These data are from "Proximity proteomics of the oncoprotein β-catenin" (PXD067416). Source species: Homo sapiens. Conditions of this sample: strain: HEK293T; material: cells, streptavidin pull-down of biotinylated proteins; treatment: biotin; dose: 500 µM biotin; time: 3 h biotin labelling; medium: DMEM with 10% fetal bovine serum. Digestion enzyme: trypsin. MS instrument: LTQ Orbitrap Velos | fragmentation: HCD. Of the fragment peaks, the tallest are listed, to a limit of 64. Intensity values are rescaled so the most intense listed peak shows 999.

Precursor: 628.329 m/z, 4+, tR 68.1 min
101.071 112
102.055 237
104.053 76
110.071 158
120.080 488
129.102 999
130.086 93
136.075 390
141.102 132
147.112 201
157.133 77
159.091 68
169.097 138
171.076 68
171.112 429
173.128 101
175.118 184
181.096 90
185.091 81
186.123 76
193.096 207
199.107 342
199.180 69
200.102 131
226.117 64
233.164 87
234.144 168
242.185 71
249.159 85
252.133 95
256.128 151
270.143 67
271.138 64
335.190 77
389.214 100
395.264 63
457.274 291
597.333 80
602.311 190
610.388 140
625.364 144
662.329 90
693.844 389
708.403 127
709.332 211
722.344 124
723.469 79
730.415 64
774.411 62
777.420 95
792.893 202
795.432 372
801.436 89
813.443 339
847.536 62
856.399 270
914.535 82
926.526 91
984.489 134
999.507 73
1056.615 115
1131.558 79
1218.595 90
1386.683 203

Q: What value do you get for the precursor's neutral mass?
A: 2509.287 Da, which is the difference m/z − 1.00728 multiplied by 4.

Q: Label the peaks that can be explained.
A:
- 147.11: y1 +K
- 234.14: y2 +S
- 335.19: y3 +T
- 709.33: y7
- 856.40: y8 +F
- 984.49: y9 +K
- 1131.56: y10 +F
- 1218.60: y11 +S
- 1386.68: y13 +PA
- 693.84: y13^2
- 792.89: y15^2 +PT
- 457.27: b4
- 625.36: b6 +PA
- 813.44: b8 +TS
- 926.53: b9 +I
- 129.10: y1-H2O
- 130.09: y1-NH3
- 120.08: b2-H2O^2
- 708.40: b7-H2O
- 795.43: b8-H2O
- 252.13: int. PAT-H2O
- 256.13: int. PAS
- 270.14: int. PAT
- 101.07: imm. Q
- 102.06: imm. E

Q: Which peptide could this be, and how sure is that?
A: KQSLPATSIPTPASFKFGTSETSK, very high

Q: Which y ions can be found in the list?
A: y1, y2, y3, y7, y8, y9, y10, y11, y13 and y15.